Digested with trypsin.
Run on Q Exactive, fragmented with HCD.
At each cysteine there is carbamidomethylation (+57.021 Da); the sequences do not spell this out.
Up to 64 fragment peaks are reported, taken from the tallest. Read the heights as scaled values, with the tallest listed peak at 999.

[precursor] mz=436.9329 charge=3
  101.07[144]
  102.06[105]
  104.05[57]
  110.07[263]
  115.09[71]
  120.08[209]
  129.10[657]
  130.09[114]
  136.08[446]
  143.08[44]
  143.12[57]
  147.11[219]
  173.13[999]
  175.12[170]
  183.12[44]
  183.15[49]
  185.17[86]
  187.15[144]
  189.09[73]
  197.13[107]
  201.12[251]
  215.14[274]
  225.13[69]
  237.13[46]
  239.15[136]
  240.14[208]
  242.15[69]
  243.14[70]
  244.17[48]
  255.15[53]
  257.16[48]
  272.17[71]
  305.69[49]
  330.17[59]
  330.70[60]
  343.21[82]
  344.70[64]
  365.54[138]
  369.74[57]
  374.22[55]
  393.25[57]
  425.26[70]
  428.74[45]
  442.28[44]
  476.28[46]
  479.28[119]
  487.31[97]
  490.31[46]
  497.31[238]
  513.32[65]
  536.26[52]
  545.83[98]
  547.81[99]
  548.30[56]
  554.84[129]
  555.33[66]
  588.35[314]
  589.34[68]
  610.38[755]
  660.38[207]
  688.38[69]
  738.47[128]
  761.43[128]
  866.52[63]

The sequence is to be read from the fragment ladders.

The neutral mass of the precursor (m/z 436.9329, 3+) is 1307.777 Da.

The y series is read from the C-terminus and starts from water plus a proton (19.018):
y1 175.12: +156.10 = R
y2 272.17: +97.05 = P
y3 343.21: +71.04 = A
y4 442.28: +99.07 = V
y5 513.32: +71.04 = A
y6 610.38: +97.06 = P
y7 738.47: +128.09 = K
y8 866.52: +128.05 = Q
Gap between the last y ion and the whole peptide (MH+): 442.26 = residues left unassigned

Here is the b series, read from the N-terminus and starting from a proton (1.007):
b2 201.12: +200.11 = a gap (could be L/I + S, or T + V, in either order)
b3 330.17: +129.05 = E

Given the precursor mass, the b ion at 330.17 and the y ion at 866.52 break bonds that are 113.10 apart: L/I

What the steps support is (200.11 Da)ELQKPAVAPR; they leave the rest open. Any L could be I.

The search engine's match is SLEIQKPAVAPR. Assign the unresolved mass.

The gap of 200.11 is SL, calculated 200.116.
Whole peptide: calculated 1307.756 Da, measured 1307.777.

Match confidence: very strong
Ion assignments: 175.12 is y1+; 272.17 is y2+; 343.21 is y3+; 442.28 is y4+; 513.32 is y5+; 257.16 is y5++; 610.38 is y6+; 305.69 is y6++; 738.47 is y7+; 369.74 is y7++; 866.52 is y8+; 490.31 is y9++; 554.84 is y10++; 201.12 is b2+; 330.17 is b3+; 255.15 is y2-NH3+; 425.26 is y4-NH3+; 545.83 is y10-H2O++; 183.12 is b2-H2O+; 173.13 is a2+; 242.15 is AVA internal; 101.07 is imm. Q; 102.06 is imm. E